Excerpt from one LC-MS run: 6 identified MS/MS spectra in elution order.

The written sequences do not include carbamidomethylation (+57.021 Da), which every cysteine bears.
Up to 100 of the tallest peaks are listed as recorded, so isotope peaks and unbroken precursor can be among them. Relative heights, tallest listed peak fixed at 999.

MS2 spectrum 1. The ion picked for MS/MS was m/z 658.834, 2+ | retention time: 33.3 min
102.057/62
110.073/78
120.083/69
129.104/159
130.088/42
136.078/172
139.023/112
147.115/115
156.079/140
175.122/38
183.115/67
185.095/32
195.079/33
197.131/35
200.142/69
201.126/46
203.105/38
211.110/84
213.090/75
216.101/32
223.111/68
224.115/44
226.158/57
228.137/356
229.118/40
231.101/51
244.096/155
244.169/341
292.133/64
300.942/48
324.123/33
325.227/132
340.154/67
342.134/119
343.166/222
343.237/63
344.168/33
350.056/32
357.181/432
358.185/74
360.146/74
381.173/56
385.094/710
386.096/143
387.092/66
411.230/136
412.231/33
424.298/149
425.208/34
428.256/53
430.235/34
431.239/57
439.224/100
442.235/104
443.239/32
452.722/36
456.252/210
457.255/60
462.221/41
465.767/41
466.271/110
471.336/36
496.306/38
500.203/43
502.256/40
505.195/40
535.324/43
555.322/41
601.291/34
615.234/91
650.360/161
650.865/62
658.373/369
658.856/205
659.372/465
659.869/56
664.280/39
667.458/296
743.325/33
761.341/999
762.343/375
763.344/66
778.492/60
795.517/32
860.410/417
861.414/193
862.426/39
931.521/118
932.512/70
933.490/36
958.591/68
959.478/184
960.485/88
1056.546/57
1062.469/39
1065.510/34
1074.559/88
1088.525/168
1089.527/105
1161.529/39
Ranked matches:
  INEVVPSDEADK at M+1 | 0.99
PTMs: none; Share of listed intensity explained: 45%
Ion assignments:
- 147.115: y1
- 462.221: y4
- 761.341: y7
- 381.173: y7^2
- 860.410: y8
- 959.478: y9
- 1088.525: y10
- 228.137: b2
- 357.181: b3
- 456.252: b4
- 555.322: b5
- 129.104: y1-H2O
- 130.088: y1-NH3
- 743.325: y7-H2O
- 211.110: b2-NH3
- 340.154: b3-NH3
- 439.224: b4-NH3
- 200.142: a2
- 428.256: a4
- 343.166: int NEV
- 442.235: int NEVV
- 500.203: int PSDEA
- 615.234: int PSDEAD
- 102.057: imm E
- 344.168: int NEV 13C
- 358.185: b3 13C
- 443.239: int NEVV 13C
- 457.255: b4 13C
- 762.343: y7 13C
- 763.344: y7 13C2
- 861.414: y8 13C
- 960.485: y9 13C
- 1089.527: y10 13C

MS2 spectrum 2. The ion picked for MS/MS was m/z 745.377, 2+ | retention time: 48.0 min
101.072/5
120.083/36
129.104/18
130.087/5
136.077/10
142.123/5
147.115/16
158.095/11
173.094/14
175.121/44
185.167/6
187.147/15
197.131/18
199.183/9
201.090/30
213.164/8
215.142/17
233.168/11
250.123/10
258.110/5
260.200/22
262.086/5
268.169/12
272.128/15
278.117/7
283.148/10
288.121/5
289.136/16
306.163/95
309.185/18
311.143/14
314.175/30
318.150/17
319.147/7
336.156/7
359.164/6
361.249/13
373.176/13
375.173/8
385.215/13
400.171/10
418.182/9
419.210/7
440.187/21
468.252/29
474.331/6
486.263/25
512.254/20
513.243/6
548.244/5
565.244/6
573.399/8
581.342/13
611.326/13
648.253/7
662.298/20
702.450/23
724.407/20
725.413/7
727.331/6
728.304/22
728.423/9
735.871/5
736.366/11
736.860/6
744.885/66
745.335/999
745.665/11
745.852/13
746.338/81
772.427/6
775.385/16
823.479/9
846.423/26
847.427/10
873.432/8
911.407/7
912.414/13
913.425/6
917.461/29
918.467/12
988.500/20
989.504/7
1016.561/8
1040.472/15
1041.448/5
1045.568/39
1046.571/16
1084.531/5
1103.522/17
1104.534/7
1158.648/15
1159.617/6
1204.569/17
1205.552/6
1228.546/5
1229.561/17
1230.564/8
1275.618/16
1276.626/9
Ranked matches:
  LTATDAAAINEFD(-18.01)R | 0.85
  anything else | 0.15
PTMs: dehydration on D13; Share of listed intensity explained: 16%
Ion assignments:
- 175.121: y1
- 419.210: y3
- 662.298: y5
- 775.385: y6
- 846.423: y7
- 917.461: y8
- 988.500: y9
- 1103.522: y10
- 1204.569: y11
- 1275.618: y12
- 215.142: b2
- 158.095: y1-NH3
- 197.131: b2-H2O
- 268.169: b3-H2O
- 187.147: a2
- 736.366: prec-H2O^2
- 258.110: int DAA
- 288.121: int ATD
- 359.164: int ATDA
- 120.083: imm F
- 847.427: y7 13C
- 918.467: y8 13C
- 989.504: y9 13C
- 1104.534: y10 13C
- 1276.626: y12 13C

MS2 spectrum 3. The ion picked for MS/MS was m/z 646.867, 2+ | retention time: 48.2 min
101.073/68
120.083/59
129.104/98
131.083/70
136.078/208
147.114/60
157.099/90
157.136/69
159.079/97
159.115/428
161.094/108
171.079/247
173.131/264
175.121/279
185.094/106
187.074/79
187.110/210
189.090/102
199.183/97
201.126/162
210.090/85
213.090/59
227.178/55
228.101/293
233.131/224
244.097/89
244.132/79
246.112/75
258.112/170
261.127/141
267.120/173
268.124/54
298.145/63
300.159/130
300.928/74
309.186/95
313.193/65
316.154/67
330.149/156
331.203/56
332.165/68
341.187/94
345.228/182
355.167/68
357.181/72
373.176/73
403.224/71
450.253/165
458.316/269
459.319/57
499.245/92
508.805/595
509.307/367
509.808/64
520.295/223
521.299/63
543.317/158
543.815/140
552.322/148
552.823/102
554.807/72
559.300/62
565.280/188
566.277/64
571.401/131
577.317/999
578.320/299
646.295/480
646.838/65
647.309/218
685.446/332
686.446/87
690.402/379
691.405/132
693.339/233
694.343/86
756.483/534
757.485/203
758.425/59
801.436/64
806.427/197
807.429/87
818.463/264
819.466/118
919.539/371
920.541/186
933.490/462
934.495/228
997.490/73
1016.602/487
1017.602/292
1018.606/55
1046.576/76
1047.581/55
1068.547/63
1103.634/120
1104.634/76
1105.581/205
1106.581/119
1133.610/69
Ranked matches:
  TSSPYANIIAVR at M+1 | 0.99
PTMs: none; Share of listed intensity explained: 35%
Ion assignments:
- 175.121: y1
- 345.228: y3
- 458.316: y4
- 571.401: y5
- 685.446: y6
- 756.483: y7
- 1016.602: y9
- 508.805: y9^2
- 1103.634: y10
- 552.322: y10^2
- 189.090: b2
- 373.176: b4
- 543.317: y10-H2O^2
- 171.079: b2-H2O
- 258.112: b3-H2O
- 355.167: b4-H2O
- 161.094: a2
- 332.165: int PYA
- 136.078: imm Y
- 459.319: y4 13C
- 509.307: y9^2 13C
- 509.808: y9^2 13C2
- 543.815: y10-H2O^2 13C
- 552.823: y10^2 13C
- 686.446: y6 13C
- 757.485: y7 13C
- 1017.602: y9 13C
- 1018.606: y9 13C2
- 1104.634: y10 13C

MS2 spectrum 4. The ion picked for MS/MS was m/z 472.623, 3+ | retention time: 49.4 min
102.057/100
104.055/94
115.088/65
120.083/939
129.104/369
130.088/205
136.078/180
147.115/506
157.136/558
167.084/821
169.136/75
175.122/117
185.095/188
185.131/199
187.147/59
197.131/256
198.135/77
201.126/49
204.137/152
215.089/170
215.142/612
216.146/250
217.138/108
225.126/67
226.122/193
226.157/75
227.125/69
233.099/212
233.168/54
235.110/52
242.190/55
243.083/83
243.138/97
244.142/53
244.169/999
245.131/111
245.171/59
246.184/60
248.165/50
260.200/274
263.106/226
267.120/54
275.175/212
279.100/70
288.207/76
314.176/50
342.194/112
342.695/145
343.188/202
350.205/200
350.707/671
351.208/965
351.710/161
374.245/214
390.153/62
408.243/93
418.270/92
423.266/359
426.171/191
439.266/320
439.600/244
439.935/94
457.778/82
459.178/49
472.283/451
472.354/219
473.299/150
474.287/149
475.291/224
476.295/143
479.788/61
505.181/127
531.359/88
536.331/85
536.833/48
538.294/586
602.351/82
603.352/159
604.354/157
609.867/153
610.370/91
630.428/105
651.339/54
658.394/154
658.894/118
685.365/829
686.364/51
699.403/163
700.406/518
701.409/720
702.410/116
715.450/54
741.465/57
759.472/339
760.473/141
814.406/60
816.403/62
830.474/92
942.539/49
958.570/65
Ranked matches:
  VPFLKDELVVAGK at M+1 | 0.98
PTMs: none; Share of listed intensity explained: 40%
Ion assignments:
- 147.115: y1
- 204.137: y2
- 275.175: y3
- 374.245: y4
- 715.450: y7
- 830.474: y8
- 958.570: y9
- 479.788: y9^2
- 536.331: y10^2
- 609.867: y11^2
- 658.394: y12^2
- 439.266: y12^3
- 197.131: b2
- 700.406: b6
- 350.707: b6^2
- 942.539: b8
- 129.104: y1-H2O
- 130.088: y1-NH3
- 342.194: b6-NH3^2
- 169.136: a2
- 102.057: imm E
- 120.083: imm F
- 198.135: b2 13C
- 342.695: b6-NH3^2 13C
- 351.208: b6^2 13C
- 351.710: b6^2 13C2
- 439.600: y12^3 13C
- 439.935: y12^3 13C2
- 536.833: y10^2 13C
- 610.370: y11^2 13C
- 658.894: y12^2 13C
- 701.409: b6 13C
- 702.410: b6 13C2

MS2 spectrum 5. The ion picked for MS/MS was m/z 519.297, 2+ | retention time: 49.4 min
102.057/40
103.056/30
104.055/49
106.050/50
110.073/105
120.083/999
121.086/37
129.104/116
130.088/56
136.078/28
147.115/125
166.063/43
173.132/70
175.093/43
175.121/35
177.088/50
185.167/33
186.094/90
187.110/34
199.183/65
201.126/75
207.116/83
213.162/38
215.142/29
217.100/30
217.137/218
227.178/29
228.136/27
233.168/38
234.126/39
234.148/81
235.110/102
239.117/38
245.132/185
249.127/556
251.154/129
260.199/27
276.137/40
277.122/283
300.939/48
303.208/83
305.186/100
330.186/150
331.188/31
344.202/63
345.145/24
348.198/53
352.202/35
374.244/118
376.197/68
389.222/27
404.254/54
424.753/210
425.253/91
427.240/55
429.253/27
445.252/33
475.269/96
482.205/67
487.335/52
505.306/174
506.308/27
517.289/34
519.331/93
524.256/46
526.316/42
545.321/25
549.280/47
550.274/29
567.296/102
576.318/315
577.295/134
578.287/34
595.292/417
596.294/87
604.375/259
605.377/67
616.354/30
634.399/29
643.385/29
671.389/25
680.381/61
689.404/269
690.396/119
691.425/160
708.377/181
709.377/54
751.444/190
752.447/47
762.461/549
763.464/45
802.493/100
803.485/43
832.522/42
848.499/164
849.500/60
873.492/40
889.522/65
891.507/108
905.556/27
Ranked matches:
  FSILTVSNR at M+1 | 0.90
PTMs: none; Share of listed intensity explained: 25%
Ion assignments:
- 175.121: y1
- 376.197: y3
- 475.269: y4
- 576.318: y5
- 689.404: y6
- 802.493: y7
- 889.522: y8
- 235.110: b2
- 348.198: b3
- 671.389: y6-H2O
- 217.100: b2-H2O
- 330.186: b3-H2O
- 643.385: b6-H2O
- 207.116: a2
- 120.083: imm F
- 121.086: imm F 13C
- 331.188: b3-H2O 13C

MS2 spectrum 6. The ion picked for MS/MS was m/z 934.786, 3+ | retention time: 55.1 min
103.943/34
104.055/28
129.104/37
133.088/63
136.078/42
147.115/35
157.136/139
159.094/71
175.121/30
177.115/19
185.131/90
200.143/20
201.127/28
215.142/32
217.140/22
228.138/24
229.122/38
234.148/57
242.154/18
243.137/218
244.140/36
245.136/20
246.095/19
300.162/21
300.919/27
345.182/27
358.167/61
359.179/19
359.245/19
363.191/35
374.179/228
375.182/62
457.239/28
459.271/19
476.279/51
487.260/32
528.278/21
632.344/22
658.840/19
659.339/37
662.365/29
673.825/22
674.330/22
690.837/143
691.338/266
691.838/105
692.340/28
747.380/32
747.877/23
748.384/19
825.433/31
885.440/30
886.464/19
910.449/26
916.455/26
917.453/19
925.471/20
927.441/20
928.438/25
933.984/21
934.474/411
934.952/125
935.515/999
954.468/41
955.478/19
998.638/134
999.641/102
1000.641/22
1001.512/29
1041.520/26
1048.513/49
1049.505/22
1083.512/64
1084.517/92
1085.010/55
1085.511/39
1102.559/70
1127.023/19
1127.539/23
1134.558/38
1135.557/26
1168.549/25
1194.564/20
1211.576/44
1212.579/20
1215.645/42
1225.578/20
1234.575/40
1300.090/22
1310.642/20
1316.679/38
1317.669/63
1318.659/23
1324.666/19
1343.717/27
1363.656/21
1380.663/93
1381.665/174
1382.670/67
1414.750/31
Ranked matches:
  AIDENDKVYWENLQEEYWLESK at M+1 | 0.98
PTMs: none; Share of listed intensity explained: 21%
Ion assignments:
- 147.115: y1
- 234.148: y2
- 363.191: y3
- 476.279: y4
- 662.365: y5
- 825.433: y6
- 954.468: y7
- 1083.512: y8
- 1211.576: y9
- 1324.666: y10
- 185.131: b2
- 300.162: b3
- 885.440: b8
- 1048.513: b9
- 1234.575: b10
- 129.104: y1-H2O
- 345.182: y3-H2O
- 1194.564: y9-NH3
- 1300.090: y20-H2O^2
- 157.136: a2
- 928.438: prec-H2O^3
- 358.167: int IDE
- 136.078: imm Y
- 159.094: imm W
- 955.478: y7 13C
- 1084.517: y8 13C
- 1085.511: y8 13C2
- 1212.579: y9 13C

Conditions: Conditions of this sample: material: bacterial cells; medium: meat simulation medium; time: exponential growth phase. Digested with trypsin. MS2 spectra: HCD, acquired on Q Exactive HF-X.